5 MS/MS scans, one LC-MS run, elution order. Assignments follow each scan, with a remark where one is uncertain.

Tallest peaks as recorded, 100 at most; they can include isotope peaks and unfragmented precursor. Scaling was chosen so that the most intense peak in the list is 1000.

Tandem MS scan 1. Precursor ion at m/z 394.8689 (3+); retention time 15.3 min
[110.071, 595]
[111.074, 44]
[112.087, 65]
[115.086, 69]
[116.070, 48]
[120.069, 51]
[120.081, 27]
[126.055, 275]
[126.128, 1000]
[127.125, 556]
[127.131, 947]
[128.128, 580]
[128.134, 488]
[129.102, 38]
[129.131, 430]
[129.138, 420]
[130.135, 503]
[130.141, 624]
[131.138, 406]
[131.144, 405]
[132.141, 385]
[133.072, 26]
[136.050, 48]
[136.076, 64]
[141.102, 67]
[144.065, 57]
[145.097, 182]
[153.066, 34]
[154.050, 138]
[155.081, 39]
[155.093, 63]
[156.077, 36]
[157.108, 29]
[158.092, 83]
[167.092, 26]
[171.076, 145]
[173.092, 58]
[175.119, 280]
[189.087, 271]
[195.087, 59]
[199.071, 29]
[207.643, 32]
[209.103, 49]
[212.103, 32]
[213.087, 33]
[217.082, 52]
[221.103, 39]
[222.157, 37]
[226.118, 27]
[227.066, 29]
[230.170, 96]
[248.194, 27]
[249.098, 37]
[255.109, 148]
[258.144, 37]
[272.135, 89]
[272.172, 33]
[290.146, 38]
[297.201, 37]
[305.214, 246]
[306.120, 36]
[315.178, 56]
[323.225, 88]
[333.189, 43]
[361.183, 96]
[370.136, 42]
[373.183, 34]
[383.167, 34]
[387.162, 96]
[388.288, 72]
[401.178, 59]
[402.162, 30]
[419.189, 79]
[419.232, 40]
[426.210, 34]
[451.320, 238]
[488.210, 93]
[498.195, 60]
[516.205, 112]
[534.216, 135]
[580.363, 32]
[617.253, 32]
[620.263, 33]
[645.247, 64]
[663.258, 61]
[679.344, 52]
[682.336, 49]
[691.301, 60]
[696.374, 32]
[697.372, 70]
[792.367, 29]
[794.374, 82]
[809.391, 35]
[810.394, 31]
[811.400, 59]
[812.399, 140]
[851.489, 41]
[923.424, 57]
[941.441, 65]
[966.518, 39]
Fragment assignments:
451.320,y1+ +K(+304.21)
580.363,y2+ +E
851.489,y4+ +RD
966.518,y5+ +D
217.082,b2+ +SE
488.210,b4+ +DR
199.071,b2-H2O+
189.087,a2+
112.087,imm(R-NH3)
305.214,whole tag
126.128,reporter ion
127.125,reporter ion
127.131,reporter ion
128.128,reporter ion
128.134,reporter ion
129.131,reporter ion
129.138,reporter ion
130.135,reporter ion
130.141,reporter ion
131.138,reporter ion
131.144,reporter ion
132.141,reporter ion
Plausible peptides:
1. SEDRDEK(+304.21) 65%
2. other 35%

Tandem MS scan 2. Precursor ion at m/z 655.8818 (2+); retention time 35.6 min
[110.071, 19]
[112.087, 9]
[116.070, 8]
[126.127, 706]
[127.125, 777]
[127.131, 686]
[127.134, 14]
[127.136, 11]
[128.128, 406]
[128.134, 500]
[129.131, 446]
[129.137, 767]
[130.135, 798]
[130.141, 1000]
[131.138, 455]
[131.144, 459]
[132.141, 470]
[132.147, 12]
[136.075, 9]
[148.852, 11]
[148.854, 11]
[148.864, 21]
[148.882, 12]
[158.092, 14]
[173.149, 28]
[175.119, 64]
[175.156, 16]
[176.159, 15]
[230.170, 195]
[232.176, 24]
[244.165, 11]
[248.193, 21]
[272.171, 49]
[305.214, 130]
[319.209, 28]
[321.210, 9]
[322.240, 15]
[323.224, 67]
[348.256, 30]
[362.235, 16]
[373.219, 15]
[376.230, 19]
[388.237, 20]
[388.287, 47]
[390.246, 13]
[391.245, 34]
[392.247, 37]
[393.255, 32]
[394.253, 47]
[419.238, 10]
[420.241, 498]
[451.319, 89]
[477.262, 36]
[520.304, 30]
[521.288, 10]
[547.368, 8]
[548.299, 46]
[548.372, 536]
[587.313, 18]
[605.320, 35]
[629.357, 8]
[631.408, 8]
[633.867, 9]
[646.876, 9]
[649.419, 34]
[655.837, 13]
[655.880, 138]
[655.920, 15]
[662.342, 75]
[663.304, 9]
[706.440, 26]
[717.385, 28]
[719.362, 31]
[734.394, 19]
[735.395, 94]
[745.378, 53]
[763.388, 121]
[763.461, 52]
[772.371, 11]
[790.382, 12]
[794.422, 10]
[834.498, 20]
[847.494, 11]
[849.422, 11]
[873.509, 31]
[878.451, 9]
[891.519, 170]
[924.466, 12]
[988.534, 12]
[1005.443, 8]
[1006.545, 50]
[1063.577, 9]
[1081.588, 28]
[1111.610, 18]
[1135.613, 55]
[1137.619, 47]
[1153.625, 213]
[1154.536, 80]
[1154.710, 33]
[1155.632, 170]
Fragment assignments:
451.319,y1+ +K(+304.21)
548.372,y2+ +P
649.419,y3+ +T
706.440,y4+ +G
763.461,y5+ +G
834.498,y6+ +A
891.519,y7+ +G
420.241,b1+ +(+304.21)-N(+0.98)
477.262,b2+ +G
548.299,b3+ +A
605.320,b4+ +G
662.342,b5+ +G
763.388,b6+ +T
631.408,y3-H2O+
873.509,y7-H2O+
587.313,b4-H2O+
745.378,b6-H2O+
392.247,a1+
520.304,a3+
735.395,a6+
646.876,prec-H2O++
655.880,prec++
305.214,whole tag
126.127,reporter ion
127.125,reporter ion
127.131,reporter ion
127.134,reporter ion
127.136,reporter ion
128.128,reporter ion
128.134,reporter ion
129.131,reporter ion
129.137,reporter ion
130.135,reporter ion
130.141,reporter ion
131.138,reporter ion
131.144,reporter ion
132.141,reporter ion
132.147,reporter ion
Plausible peptides:
1. (+304.21)-N(+0.98)GAGGTPK(+304.21) 99%
Bond coverage: 7 of 7; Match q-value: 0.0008

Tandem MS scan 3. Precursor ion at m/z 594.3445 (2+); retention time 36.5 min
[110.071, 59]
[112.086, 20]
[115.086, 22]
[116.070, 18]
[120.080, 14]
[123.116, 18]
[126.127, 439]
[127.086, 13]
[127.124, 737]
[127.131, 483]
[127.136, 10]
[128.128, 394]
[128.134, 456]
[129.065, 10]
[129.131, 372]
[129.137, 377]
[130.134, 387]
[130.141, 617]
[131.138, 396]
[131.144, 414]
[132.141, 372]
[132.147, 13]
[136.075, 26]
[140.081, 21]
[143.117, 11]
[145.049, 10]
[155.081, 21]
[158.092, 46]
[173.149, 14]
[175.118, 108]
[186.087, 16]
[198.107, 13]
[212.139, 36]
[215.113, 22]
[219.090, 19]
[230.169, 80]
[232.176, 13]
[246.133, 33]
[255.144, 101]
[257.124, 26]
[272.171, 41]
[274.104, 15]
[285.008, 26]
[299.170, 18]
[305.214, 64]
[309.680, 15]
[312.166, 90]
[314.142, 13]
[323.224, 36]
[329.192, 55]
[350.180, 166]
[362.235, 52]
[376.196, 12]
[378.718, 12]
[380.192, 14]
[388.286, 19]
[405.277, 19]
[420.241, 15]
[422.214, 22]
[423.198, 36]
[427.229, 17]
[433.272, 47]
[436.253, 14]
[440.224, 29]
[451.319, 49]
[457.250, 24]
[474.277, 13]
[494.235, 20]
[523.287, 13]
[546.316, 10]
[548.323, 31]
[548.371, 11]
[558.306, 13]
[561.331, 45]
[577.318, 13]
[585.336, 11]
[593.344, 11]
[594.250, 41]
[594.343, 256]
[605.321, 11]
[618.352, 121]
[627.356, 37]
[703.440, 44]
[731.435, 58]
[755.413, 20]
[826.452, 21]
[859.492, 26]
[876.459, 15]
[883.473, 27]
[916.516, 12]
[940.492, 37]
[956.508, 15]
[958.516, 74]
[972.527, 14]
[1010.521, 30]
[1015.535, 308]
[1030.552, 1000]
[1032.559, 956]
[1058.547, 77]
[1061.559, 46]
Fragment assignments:
175.118,y1+ +R
272.171,y2+ +P
329.192,y3+ +G
457.250,y4+ +Q
627.356,y6+ +GL
755.413,y7+ +Q
826.452,y8+ +A
362.235,b1+ +(+304.21)-G
433.272,b2+ +A
561.331,b3+ +Q
618.352,b4+ +G
731.435,b5+ +L
859.492,b6+ +Q
916.516,b7+ +G
158.092,y1-NH3+
255.144,y2-NH3+
312.166,y3-NH3+
440.224,y4-NH3+
405.277,a2+
703.440,a5+
585.336,prec-H2O++
594.343,prec++
112.086,imm(R-NH3)
305.214,whole tag
126.127,reporter ion
127.124,reporter ion
127.131,reporter ion
127.136,reporter ion
128.128,reporter ion
128.134,reporter ion
129.131,reporter ion
129.137,reporter ion
130.134,reporter ion
130.141,reporter ion
131.138,reporter ion
131.144,reporter ion
132.141,reporter ion
132.147,reporter ion
Plausible peptides:
1. (+304.21)-GAQGLQGPR 99%
Bond coverage: 8 of 8; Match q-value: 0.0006; Peptide ends: one end was not made by the enzyme

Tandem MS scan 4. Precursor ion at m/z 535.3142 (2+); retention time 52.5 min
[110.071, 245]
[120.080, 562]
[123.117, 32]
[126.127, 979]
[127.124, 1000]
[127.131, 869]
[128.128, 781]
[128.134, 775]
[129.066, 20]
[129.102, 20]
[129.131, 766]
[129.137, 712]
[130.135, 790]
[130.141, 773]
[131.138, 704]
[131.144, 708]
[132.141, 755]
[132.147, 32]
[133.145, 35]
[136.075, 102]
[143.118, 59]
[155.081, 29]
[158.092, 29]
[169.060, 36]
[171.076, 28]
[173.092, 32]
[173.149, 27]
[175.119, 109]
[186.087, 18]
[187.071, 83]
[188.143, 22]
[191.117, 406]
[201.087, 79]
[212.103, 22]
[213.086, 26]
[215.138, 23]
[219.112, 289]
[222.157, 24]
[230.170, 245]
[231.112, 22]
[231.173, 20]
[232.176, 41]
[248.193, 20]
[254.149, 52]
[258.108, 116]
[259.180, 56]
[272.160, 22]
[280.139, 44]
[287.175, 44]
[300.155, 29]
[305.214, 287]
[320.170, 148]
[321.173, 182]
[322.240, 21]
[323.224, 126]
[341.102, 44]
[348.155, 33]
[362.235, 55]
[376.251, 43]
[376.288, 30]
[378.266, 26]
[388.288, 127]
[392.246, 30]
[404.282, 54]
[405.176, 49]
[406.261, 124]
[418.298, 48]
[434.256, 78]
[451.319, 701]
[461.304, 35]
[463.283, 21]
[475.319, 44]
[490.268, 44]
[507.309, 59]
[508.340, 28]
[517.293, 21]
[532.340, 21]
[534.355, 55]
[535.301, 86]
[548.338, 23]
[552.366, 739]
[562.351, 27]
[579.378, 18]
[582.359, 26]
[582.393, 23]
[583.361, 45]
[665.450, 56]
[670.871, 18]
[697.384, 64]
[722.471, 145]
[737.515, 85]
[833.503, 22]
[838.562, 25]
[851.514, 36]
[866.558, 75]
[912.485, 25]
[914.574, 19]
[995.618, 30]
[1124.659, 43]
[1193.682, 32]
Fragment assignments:
451.319,y1+ +K(+304.21)
552.366,y2+ +T
665.450,y3+ +I
722.471,y4+ +G
851.514,y5+ +E
219.112,b2+ +FA
348.155,b3+ +E
405.176,b4+ +G
534.355,y2-H2O+
833.503,y5-H2O+
191.117,a2+
169.060,internal EG-H2O
173.092,internal AE-CO
187.071,internal EG
201.087,internal AE
215.138,internal IT
254.149,internal GIT-H2O
258.108,internal AEG
272.160,internal GIT
300.155,internal EGI
120.080,imm(F)
305.214,whole tag
126.127,reporter ion
127.124,reporter ion
127.131,reporter ion
128.128,reporter ion
128.134,reporter ion
129.131,reporter ion
129.137,reporter ion
130.135,reporter ion
130.141,reporter ion
131.138,reporter ion
131.144,reporter ion
132.141,reporter ion
132.147,reporter ion
133.145,reporter ion
Plausible peptides:
1. FAEGITK(+304.21) 95%
Bond coverage: 5 of 6; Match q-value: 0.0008

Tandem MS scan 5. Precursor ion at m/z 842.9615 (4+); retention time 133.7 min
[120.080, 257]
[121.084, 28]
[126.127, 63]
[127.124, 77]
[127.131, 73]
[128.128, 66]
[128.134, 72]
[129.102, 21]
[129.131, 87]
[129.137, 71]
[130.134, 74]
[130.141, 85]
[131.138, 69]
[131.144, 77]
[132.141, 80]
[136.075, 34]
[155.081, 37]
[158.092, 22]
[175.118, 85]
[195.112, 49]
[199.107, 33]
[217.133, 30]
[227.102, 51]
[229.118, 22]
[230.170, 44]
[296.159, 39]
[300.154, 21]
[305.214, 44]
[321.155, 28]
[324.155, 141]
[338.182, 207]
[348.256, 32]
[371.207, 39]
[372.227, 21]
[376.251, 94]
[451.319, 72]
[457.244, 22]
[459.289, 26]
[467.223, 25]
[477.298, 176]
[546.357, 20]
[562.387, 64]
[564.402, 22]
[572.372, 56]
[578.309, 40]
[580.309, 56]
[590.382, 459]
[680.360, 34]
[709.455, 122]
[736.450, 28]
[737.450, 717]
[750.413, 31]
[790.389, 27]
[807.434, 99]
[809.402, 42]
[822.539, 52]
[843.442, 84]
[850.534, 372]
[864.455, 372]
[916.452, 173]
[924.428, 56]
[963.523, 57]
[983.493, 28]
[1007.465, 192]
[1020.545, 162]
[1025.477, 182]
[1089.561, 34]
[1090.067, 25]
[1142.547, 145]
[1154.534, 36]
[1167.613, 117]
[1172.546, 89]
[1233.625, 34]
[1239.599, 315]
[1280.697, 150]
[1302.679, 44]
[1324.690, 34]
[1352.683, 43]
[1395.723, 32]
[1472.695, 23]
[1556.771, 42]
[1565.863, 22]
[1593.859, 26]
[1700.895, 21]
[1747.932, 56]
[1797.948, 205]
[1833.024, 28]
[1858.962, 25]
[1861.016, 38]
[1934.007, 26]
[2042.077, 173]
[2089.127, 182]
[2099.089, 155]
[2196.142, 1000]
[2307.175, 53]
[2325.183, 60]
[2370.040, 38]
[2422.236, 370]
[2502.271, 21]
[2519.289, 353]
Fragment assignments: none
Plausible peptides: no peptide assigned

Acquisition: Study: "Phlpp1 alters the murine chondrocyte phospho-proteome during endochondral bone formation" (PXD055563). The sample was taken from Mus musculus. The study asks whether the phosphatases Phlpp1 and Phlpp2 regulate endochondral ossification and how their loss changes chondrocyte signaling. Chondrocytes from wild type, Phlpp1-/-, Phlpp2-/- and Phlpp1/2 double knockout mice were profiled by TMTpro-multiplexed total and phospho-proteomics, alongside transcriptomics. Sample details: material: chondrocytes; extract: total protein (unenriched); fraction: 11. The enzyme used for digestion was trypsin. Spectra from Orbitrap Fusion Lumos.